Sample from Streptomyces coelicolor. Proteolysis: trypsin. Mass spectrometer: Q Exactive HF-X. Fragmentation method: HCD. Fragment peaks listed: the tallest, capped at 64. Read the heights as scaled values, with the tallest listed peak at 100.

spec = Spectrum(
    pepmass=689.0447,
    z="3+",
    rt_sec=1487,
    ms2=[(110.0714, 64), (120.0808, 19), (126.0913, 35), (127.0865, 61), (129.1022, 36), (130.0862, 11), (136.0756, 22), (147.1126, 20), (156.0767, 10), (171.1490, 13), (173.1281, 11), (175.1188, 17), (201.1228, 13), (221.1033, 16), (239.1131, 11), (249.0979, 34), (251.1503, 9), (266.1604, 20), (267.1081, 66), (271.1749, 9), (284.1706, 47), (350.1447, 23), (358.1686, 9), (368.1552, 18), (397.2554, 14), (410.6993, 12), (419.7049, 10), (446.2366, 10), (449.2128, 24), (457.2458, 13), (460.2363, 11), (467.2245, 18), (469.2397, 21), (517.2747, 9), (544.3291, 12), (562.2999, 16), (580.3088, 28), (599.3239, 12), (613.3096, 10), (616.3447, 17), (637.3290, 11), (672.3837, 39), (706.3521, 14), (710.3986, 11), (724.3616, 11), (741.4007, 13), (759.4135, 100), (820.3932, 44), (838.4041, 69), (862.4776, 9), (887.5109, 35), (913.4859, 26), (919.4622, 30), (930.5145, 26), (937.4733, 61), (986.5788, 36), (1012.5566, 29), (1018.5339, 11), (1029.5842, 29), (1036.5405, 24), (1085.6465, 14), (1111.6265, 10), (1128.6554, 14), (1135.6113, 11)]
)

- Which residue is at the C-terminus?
  Lysine [K].

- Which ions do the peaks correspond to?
  759.4135 y7+, 838.4041 b8+, 267.1081 b2+, 110.0714 imm. H, 937.4733 b9+, 284.1706 y2+, 820.3932 b8-H2O+, 672.3837 y6+, 129.1022 y1-H2O+, 249.0979 b2-H2O+, 919.4622 b9-H2O+, 1029.5842 y9+, 1012.5566 y9-NH3+, 580.3088 b5+, 930.5145 y8+, 913.4859 y8-NH3+, 449.2128 b4-H2O+, 1036.5405 b10+, 350.1447 b3-H2O+, 469.2397 b9++, 266.1604 y2-H2O+, 147.1126 y1+, 120.0808 imm. F, 368.1552 b3+, 467.2245 b4+, 562.2999 b5-H2O+, 1128.6554 y10+, 397.2554 y3+, 706.3521 b7-H2O+, 201.1228 int(TV), 457.2458 y8-NH3++, 741.4007 y7-H2O+, 410.6993 b8-H2O++, 544.3291 y4+, 1135.6113 b11+, 1018.5339 b10-H2O+, 460.2363 b9-H2O++, 130.0862 y1-NH3+, 173.1281 int(TV-CO), 239.1131 a2+, 637.3290 b6+, 724.3616 b7+, 419.7049 b8++, 1111.6265 y10-NH3+, 251.1503 int(LH), 358.1686 int(GSNV), 271.1749 int(VK[+43.0058])

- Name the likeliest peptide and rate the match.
  * EHTVIGSNVVVK[+43.0058]SGAFLHK: 90%